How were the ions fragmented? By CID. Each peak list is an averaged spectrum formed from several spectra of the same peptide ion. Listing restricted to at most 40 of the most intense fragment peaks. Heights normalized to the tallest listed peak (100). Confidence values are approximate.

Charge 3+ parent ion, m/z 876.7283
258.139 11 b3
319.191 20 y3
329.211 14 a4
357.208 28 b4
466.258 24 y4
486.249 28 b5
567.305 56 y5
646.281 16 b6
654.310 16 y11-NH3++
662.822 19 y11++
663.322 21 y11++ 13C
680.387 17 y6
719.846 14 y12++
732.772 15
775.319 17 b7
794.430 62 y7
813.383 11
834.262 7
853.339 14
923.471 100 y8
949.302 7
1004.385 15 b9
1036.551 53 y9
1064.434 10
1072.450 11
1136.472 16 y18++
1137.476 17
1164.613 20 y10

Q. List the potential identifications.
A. GSLVEC(+57.02)EDNWNC(+57.02)QLENITFTAK (99%)

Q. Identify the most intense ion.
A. Peak m/z 923.471 -> y8: the last 8 residues (ENITFTAK), charge 1+.